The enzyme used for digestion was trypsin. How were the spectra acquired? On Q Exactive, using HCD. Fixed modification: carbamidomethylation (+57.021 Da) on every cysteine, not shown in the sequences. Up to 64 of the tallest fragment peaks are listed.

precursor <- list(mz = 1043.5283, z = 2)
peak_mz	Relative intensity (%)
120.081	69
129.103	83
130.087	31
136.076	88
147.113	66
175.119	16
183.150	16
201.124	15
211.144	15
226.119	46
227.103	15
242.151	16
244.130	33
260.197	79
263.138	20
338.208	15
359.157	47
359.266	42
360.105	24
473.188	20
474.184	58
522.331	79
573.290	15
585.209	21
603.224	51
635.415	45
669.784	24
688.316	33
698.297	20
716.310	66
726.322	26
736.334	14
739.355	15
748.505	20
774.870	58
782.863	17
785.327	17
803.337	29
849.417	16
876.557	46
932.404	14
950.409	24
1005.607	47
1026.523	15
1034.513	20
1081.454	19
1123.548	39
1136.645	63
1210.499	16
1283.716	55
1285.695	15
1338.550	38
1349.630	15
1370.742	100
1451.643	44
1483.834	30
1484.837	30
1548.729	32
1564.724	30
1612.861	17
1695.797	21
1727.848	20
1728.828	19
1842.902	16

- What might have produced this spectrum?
  DKDDELSFMEGAIIYVIK
P(correct): 99%

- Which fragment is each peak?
  - 147.113: y1
- 260.197: y2
- 359.266: y3
- 522.331: y4
- 635.415: y5
- 748.505: y6
- 876.557: y8
- 1005.607: y9
- 1136.645: y10
- 1283.716: y11
- 1370.742: y12
- 1483.834: y13
- 1612.861: y14
- 1842.902: y16
- 244.130: b2
- 359.157: b3
- 474.184: b4
- 603.224: b5
- 716.310: b6
- 803.337: b7
- 950.409: b8
- 1081.454: b9
- 1210.499: b10
- 1338.550: b12
- 669.784: b12^2+
- 1451.643: b13
- 726.322: b13^2+
- 1564.724: b14
- 782.863: b14^2+
- 129.103: y1-H2O
- 130.087: y1-NH3
- 226.119: b2-H2O
- 227.103: b2-NH3
- 585.209: b5-H2O
- 698.297: b6-H2O
- 785.327: b7-H2O
- 932.404: b8-H2O
- 688.316: a6
- 1034.513: prec-H2O^2+
- 201.124: internal LS
- 242.151: internal GAI
- 263.138: internal YV
- 360.105: internal DDE
- 473.188: internal DDEL
- 120.081: imm(F)
- 136.076: imm(Y)
- 1484.837: y13 isotope

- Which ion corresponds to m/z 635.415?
  m/z: 635.415 | Ion: y5 | Description: the last 5 residues (IYVIK), charge 1+

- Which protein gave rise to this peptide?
  Abl interactor 1 (ABI1, Q8IZP0, Homo sapiens), residues 460 to 477 (not unique: other genes encoding it, 4).

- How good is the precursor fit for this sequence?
  Against the calculated m/z of 1043.5243, the error is +3.9 ppm.